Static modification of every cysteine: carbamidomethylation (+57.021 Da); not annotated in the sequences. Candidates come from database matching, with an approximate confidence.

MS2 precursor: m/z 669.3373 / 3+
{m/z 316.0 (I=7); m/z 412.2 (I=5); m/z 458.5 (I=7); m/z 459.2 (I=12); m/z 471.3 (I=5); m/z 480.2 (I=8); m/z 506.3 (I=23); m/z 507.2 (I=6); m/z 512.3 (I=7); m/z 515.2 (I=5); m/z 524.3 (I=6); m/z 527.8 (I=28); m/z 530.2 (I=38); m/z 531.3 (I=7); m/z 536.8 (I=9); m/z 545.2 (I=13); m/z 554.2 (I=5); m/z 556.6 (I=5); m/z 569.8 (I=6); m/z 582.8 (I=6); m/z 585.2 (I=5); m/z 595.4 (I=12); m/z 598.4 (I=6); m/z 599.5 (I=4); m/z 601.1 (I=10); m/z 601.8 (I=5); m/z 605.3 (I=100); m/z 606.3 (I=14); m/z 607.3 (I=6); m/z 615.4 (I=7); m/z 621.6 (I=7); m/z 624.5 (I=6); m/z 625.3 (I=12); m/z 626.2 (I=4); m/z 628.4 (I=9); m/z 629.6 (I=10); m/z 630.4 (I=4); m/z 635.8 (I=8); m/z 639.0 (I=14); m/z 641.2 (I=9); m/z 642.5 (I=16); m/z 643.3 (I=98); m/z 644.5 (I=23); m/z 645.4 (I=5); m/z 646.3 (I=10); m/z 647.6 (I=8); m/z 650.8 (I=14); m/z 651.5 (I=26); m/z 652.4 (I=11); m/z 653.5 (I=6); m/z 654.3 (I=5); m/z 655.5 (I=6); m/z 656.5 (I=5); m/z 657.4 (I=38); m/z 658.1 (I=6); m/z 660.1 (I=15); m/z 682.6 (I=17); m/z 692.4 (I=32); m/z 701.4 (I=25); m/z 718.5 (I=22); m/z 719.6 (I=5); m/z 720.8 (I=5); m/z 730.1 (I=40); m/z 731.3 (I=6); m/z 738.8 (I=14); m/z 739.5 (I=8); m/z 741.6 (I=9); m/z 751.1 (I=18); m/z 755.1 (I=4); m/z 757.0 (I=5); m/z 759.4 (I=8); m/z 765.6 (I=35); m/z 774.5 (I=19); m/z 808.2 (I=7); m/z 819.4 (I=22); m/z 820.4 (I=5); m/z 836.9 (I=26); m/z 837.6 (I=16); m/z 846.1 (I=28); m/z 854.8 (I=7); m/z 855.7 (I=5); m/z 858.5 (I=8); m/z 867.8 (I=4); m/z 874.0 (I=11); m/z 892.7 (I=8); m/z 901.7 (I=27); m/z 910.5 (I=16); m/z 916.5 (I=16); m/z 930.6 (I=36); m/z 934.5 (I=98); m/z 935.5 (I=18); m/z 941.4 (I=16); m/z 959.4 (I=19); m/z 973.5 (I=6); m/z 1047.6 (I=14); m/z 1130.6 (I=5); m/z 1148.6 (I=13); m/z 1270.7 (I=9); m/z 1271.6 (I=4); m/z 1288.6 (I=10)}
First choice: DAEE(+14.02)AISQTIDTIVDMIK (moderate) / DAE(+14.02)EAISQTIDTIVDMIK (very weak)
Neutral mass: 2004.990 Da
Assigned peaks (first sequence): {"316.0": "b3", "459.2": "b4", "480.2": "b9^2", "506.3": "y4", "507.2": "y4+i", "512.3": "b5-H2O", "524.3": "y9^2", "527.8": "b10-H2O^2", "530.2": "b5", "531.3": "b5+i", "536.8": "b10^2", "605.3": "y5", "606.3": "y5+i", "625.3": "b6-H2O", "626.2": "b6-H2O+i", "635.8": "b12-H2O^2", "639.0": "y11^2", "643.3": "b6", "644.5": "b6+i", "682.6": "y12^2", "692.4": "b13-H2O^2", "701.4": "b13^2 or y6-NH3", "718.5": "y6", "719.6": "y6+i", "730.1": "y13-H2O^2", "738.8": "y13^2", "751.1": "b14^2", "765.6": "y14-H2O^2", "774.5": "y14^2", "819.4": "y7", "820.4": "y7+i", "846.1": "y15^2", "858.5": "b8", "874.0": "b16^2", "910.5": "y16^2", "916.5": "y8-H2O", "930.6": "b17^2", "934.5": "y8", "935.5": "y8+i", "941.4": "b9-H2O", "959.4": "b9", "1047.6": "y9", "1148.6": "y10", "1288.6": "b12"}

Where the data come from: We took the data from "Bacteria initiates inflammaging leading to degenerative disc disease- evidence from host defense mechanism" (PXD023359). The sample was prepared from Homo sapiens. Recorded for this sample: clinical group: herniated disc. Protein cleavage by trypsin. Spectra were recorded on LTQ Orbitrap Velos using CID fragmentation. MS2 resolution: low (0.5 m/z tolerance).